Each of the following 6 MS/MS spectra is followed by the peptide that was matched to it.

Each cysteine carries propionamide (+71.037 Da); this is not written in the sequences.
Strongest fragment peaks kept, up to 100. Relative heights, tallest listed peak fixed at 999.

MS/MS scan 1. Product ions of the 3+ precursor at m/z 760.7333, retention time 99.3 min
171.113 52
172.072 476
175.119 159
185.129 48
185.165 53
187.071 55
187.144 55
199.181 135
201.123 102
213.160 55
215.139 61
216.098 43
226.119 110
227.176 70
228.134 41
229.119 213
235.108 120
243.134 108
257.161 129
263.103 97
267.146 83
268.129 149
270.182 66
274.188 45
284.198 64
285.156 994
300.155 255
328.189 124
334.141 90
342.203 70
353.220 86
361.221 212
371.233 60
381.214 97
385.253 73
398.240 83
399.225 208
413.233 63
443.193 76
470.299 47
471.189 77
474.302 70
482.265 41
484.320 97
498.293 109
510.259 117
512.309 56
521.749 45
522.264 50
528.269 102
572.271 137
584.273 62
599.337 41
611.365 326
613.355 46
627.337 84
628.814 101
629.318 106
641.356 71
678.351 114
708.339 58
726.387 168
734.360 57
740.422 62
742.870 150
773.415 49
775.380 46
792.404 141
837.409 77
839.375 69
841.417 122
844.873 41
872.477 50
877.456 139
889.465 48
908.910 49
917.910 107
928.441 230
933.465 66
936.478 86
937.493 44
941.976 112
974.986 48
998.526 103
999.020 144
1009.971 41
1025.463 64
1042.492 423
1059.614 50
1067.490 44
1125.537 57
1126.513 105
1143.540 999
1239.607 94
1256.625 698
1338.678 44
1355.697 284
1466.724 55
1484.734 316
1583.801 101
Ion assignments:
y(1) +R 175.119
y(2) +V 274.188
y(3) +S 361.221
y(4) +I 474.302
y(5) +H 611.365
y(6) +D 726.387
y(7) +D 841.417
y(8) +S 928.441
y(9) +N 1042.492
y(9)++ 521.749
y(10) +T 1143.540
y(10)++ 572.271
y(11) +I 1256.625
y(11)++ 628.814
y(12) +V 1355.697
y(12)++ 678.351
y(13) +E 1484.734
y(13)++ 742.870
y(14) +V 1583.801
y(14)++ 792.404
y(16)++ +GL 877.456
y(17)++ +E 941.976
y(18)++ +L 998.526
b(2) +NG 172.072
b(3) +L 285.156
b(4) +L 398.240
y(9)-NH3 1025.463
y(10)-H2O 1125.537
y(10)-NH3 1126.513
y(11)-NH3 1239.607
y(12)-NH3 1338.678
y(13)-H2O 1466.724
y(13)-NH3++ 734.360
y(17)-NH3++ 933.465
b(3)-H2O 267.146
b(3)-NH3 268.129
b(4)-NH3 381.214
b(5)-NH3 510.259
a(3) 257.161
int GL 171.113
int LV-CO 185.165
int EG 187.071
int IT-CO 187.144
int LL-CO 199.181
int IS 201.123
int LV 213.160
int IT 215.139
int TN 216.098
int LL 227.176
int VE 229.119
int LE 243.134
int GLV 270.182
int GLL 284.198
int LEG 300.155
int VEV 328.189
int LVE 342.203
int EGLV 399.225
y(11)++ M+1 629.318
y(18)++ M+1 999.020
What it could be:
1. NGLLEGLVEVITNSDDHISVR [99%]

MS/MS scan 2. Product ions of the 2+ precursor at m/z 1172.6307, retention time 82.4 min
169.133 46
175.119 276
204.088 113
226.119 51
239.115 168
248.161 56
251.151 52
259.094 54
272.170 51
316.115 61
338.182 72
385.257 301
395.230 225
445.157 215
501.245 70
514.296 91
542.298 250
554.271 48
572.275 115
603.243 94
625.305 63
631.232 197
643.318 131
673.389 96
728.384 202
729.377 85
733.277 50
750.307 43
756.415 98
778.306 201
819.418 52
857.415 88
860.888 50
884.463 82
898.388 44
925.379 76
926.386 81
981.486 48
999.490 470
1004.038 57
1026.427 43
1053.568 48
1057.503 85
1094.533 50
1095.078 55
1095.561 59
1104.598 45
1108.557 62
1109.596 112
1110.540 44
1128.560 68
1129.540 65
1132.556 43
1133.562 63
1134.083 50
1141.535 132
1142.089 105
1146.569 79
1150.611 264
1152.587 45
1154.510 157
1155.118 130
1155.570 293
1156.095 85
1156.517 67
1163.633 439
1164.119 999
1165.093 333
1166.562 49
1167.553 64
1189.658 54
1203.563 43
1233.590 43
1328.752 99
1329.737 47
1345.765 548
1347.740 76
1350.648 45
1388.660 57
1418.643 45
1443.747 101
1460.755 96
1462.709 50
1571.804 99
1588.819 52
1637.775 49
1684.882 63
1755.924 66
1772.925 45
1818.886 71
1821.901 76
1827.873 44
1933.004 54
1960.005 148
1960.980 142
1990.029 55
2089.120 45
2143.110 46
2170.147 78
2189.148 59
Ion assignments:
y(1) +R 175.119
y(3) +PL 385.257
y(4) +E 514.296
y(11) 1345.765
y(11)++ 673.389
y(13) +QD 1588.819
y(17)++ 1004.038
y(18)++ +V 1053.568
b(2) +HT 239.115
b(3) +V 338.182
b(4) +Y 501.245
b(5) +A 572.275
b(6) +A 643.318
b(7) +L 756.415
b(8) +Q 884.463
b(9) +D 999.490
b(10) +F 1146.569
b(11) +S 1233.590
b(17) 1960.005
b(19) +PL 2170.147
y(11)-NH3 1328.752
y(12)-NH3 1443.747
y(13)-NH3 1571.804
y(14)-NH3 1684.882
y(15)-NH3 1755.924
y(17)-NH3 1990.029
y(18)-NH3 2089.120
y(19)-H2O 2189.148
y(19)-H2O++ 1095.078
y(19)-NH3++ 1095.561
b(5)-H2O 554.271
b(6)-H2O 625.305
b(9)-H2O 981.486
b(10)-H2O 1128.560
b(10)-NH3 1129.540
prec-H2O++ 1163.633
prec-NH3++ 1164.119
What it could be:
1. HTVYAALQDFSQVTLREPLR [99%]

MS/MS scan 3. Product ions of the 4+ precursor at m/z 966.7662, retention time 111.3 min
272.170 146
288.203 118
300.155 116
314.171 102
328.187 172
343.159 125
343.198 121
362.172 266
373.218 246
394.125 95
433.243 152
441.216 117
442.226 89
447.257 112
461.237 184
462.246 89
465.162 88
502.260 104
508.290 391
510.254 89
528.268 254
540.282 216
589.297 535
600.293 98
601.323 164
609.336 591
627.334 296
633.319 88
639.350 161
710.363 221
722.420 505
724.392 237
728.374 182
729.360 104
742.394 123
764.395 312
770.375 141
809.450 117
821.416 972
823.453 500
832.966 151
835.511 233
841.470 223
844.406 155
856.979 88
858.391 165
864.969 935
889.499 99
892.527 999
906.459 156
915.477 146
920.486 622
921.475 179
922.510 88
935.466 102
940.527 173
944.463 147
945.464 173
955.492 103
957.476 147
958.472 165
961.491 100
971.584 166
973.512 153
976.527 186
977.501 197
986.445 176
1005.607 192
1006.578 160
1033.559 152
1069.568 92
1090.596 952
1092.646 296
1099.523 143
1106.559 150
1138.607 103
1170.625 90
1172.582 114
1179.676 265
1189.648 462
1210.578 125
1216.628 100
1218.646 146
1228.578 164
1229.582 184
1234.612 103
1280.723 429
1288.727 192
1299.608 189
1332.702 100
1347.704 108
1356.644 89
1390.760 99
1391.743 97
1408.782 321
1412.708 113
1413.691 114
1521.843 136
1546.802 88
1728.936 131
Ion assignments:
y(2) +IR 288.203
y(4) +GY 508.290
y(5) +T 609.336
y(6) +L 722.420
y(7) +L 835.511
y(8) +G 892.527
y(9) +L 1005.607
y(10) +S 1092.646
y(11) +S 1179.676
y(12) +T 1280.723
y(13) +Q 1408.782
b(3) +FVD 362.172
b(4) +V 461.237
b(5) +Q 589.297
b(9) 973.512
y(13)-H2O 1390.760
y(13)-NH3 1391.743
b(9)-H2O 955.492
b(12)-H2O 1299.608
a(4) 433.243
int VDV 314.171
int DVQ 343.159
int IQT 343.198
What it could be:
1. FVDVQPSSLSQEEQLEAILSAAIQTSSLGLLTGYIR [90%]

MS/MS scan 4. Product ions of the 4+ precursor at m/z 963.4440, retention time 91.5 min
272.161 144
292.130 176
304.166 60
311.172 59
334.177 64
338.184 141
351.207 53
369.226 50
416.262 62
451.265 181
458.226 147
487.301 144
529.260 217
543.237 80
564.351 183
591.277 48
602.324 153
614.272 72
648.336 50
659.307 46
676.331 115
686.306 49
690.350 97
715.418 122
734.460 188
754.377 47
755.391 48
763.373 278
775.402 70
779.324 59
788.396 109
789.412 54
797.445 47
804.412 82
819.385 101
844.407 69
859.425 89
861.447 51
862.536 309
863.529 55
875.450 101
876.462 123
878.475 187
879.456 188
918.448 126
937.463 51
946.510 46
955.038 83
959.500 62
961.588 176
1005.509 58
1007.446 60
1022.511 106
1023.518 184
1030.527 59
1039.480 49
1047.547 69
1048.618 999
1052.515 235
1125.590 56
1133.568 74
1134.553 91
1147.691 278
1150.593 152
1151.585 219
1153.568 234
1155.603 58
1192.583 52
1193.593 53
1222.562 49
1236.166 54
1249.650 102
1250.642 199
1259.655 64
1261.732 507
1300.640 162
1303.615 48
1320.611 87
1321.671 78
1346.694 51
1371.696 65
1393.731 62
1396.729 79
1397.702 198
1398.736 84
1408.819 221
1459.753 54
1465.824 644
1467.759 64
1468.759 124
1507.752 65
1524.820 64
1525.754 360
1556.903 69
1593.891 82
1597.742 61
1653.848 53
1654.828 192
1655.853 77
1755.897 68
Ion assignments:
y(4) 416.262
y(5) +A 487.301
y(6) +D 602.324
y(7) +L 715.418
y(8) +Y 878.475
y(9) +C 1052.515
y(10) +T 1153.568
y(11) +F 1300.640
y(12) +A 1371.696
y(14) +PG 1525.754
y(14)++ 763.373
b(5) 591.277
b(6) +V 690.350
b(7) +E 819.385
b(8) +V 918.448
b(12) 1320.611
y(8)-NH3 861.447
y(14)-H2O 1507.752
y(14)-H2O++ 754.377
What it could be:
1. IYEGQVEVTGDEYNVESIDGQPGAFTCYLDAGLAR [90%]

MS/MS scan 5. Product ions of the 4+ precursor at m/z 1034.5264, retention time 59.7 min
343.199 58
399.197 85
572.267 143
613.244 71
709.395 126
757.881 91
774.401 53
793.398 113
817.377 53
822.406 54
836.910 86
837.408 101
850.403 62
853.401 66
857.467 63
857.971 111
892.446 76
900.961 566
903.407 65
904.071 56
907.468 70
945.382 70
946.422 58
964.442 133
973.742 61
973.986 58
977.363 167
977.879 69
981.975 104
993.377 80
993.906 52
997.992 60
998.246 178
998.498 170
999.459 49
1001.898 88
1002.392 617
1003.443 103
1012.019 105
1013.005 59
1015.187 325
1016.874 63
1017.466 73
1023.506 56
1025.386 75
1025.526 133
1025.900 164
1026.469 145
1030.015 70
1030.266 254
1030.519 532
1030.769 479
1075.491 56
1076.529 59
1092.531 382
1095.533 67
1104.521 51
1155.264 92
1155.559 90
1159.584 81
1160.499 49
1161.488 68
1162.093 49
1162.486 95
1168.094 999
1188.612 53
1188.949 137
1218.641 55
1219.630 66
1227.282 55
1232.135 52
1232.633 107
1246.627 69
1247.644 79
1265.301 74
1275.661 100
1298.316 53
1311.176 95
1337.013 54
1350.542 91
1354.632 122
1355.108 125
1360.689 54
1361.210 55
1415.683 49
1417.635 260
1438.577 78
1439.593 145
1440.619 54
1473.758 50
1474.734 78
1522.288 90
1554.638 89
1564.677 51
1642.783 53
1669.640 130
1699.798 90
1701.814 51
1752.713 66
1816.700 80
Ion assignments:
y(3) +HDK 399.197
y(12) 1417.635
y(14) +PK 1642.783
y(15) +G 1699.798
y(15)++ 850.403
y(18)++ +PII 1012.019
y(22)++ 1168.094
y(23)++ +K 1232.135
y(24)++ +S 1275.661
y(25)++ +A 1311.176
y(26)++ +V 1360.689
y(26)+++ 907.468
y(28)++ +PE 1473.758
y(29)++ +P 1522.288
y(29)+++ 1015.187
y(34)+++ 1188.612
y(37)++++ +VND 973.742
b(3) +KDV 343.199
b(5) +ND 572.267
b(8) +TGS 817.377
b(9) +F 964.442
b(10) +K 1092.531
b(13) +PPE 1415.683
b(14)++ +V 757.881
b(15)++ +A 793.398
b(16)++ +S 836.910
b(17)++ +K 900.961
b(23)++ 1162.093
b(24)++ +I 1218.641
y(22)-NH3++ 1159.584
b(9)-H2O 946.422
b(10)-NH3 1075.491
b(17)-NH3++ 892.446
b(20)-NH3++ 1013.005
prec-H2O++++ 1030.015
prec-NH3++++ 1030.266
b(16)++ M+1 837.408
y(37)++++ M+1 973.986
prec-NH3++++ M+1 1030.519
prec-NH3++++ M+2 1030.769
y(34)+++ M+1 1188.949
y(23)++ M+1 1232.633
What it could be:
1. KDVNDTGSFKPPEVASKPSGAPIIGPKPTSQNQFSEHDK [90%]

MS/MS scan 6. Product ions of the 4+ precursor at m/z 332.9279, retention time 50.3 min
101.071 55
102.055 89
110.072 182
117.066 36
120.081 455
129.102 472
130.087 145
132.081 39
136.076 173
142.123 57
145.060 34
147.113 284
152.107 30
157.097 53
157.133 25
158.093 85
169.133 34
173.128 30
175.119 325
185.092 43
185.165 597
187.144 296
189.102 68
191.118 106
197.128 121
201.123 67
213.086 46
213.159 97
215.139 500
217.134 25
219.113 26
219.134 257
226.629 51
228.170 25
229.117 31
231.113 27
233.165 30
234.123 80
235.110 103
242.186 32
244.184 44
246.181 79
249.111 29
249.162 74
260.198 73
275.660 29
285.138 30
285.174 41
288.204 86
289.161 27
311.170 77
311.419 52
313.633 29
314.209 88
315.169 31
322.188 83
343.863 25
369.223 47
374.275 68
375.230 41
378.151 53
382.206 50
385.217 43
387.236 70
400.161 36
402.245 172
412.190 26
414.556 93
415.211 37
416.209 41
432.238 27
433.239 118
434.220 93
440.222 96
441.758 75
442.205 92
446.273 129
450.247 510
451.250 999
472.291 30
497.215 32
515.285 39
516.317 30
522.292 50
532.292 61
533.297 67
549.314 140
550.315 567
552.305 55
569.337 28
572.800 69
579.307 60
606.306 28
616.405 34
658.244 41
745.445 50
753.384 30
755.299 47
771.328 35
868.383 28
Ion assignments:
y(1) +K 147.113
y(2) +V 246.181
y(3) +K 374.275
y(4)++ +I 244.184
y(5) +E 616.405
y(6) +E 745.445
y(7)++ +H 441.758
y(8)++ +F 515.285
y(8)+++ 343.863
y(9)++ +D 572.800
y(9)+++ 382.206
y(10)+++ +P 414.556
y(10)++++ 311.170
b(2) +SP 185.092
y(1)-H2O 129.102
y(1)-NH3 130.087
y(2)-H2O 228.170
y(7)-NH3++ 433.239
a(2) 157.097
imm. E 102.055
imm. H 110.072
imm. F 120.081
y(10)++++ M+1 311.419
What it could be:
1. SPDFHEEIKVK [99%]

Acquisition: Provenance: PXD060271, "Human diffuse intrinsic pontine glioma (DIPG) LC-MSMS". The material is from Homo sapiens. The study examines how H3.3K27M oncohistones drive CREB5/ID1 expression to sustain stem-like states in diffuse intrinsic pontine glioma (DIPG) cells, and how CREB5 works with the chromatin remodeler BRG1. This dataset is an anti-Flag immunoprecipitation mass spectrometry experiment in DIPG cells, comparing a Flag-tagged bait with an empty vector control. Proteolysis was carried out with trypsin. Fragmentation: HCD; instrument: Q Exactive HF.